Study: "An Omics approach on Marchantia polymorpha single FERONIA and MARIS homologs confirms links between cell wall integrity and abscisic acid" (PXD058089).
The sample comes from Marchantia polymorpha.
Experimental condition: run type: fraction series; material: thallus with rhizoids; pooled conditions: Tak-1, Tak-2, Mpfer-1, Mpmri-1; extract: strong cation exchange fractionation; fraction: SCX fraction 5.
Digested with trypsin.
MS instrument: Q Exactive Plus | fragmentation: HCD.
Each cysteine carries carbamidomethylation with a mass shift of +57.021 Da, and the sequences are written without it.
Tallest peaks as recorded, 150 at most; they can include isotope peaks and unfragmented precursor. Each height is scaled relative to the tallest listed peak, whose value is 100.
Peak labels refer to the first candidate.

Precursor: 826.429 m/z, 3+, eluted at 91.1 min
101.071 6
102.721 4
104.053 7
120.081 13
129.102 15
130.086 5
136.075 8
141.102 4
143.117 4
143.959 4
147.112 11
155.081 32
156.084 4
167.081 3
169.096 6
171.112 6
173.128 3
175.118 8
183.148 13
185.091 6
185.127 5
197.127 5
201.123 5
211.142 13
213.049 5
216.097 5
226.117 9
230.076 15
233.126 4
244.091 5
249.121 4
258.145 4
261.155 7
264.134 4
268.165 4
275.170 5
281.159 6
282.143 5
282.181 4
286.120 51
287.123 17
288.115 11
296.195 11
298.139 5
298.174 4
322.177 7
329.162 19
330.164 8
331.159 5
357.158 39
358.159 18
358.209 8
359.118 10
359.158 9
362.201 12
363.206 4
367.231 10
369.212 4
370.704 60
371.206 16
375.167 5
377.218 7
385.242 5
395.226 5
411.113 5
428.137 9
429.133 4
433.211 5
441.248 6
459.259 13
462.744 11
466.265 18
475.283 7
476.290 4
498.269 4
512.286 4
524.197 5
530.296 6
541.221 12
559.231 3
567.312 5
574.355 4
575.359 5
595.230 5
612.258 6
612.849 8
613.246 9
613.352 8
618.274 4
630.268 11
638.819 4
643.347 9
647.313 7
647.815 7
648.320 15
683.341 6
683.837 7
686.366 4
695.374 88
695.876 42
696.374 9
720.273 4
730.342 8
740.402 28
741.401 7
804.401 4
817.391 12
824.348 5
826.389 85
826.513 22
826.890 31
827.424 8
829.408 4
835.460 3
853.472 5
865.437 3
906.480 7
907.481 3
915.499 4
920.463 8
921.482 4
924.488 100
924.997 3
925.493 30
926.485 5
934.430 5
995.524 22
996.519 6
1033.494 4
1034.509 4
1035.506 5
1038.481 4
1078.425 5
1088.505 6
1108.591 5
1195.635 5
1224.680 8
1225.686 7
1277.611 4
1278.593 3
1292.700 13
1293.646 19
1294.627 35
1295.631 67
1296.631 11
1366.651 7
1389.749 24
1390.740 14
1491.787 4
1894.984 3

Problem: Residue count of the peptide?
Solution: 24 amino acid residues.

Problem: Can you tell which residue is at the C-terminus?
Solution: R, that is, arginine.

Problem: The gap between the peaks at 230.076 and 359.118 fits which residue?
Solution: Observed difference: 129.042. Matching residue: glutamate (E). Residue mass: 129.043.

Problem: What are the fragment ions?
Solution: 924.488 y9; 695.374 y14^2; 370.704 y7^2; 695.876 y14^2 M+1; 925.493 y9 M+1; 740.402 y7; 1389.749 y14; 995.524 y10; 466.265 internal-PPSIA; 371.206 y7^2 M+1; 230.076 b2; 183.148 internal-PI-CO; 1292.700 y13; 211.142 internal-PI; 120.081 Imm-F; 459.259 internal-PIFT; 541.221 b5-H2O; 462.744 y9^2; 630.268 b6; 359.118 b3; 643.347 y6; 428.137 b4-H2O; 696.374 y14^2 M+2; 613.246 b6-NH3; 330.164 internal-ESL; 175.118 y1; 358.209 internal-PIF; 906.480 y9-H2O; 741.401 y7 M+1; 322.177 y6^2; 1088.505 b10; 612.258 b6-H2O; 185.091 internal-PS; 169.096 internal-AP; 171.112 internal-IG; 1195.635 y12; 201.123 internal-SL; 1108.591 y11; 395.226 internal-PPSI; 433.211 y4; 244.091 internal-NE; 185.127 internal-LA; 213.049 b2-NH3; 216.097 internal-NE-CO; 282.143 internal-PPS; 686.366 y14-H2O^2; 298.174 internal-PSI; 268.165 internal-PIG; 369.212 internal-SLAP; 258.145 internal-IGS; 264.134 internal-PPS-H2O; 282.181 internal-LAP; 498.269 y10^2; 143.117 internal-IG-CO; 141.102 internal-AP-CO; 249.121 internal-FT; 915.499 y18-H2O^2; 907.481 y9-H2O M+1; 167.081 internal-PS-H2O; 559.231 b5; 173.128 internal-SL-CO

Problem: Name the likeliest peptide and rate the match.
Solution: DNESLAPIFTPPSIAPSPPIGSNR
Posterior probability: 99%

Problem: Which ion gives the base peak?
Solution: The signal at m/z 924.488 is annotated y9: the last 9 residues (PSPPIGSNR), charge 1+.

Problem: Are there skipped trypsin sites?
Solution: Zero missed sites.

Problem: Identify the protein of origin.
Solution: VHS domain-containing protein (AXG93_638s1330, A0A176W539), residues 392 to 415 (other genes whose proteins hold it: 1).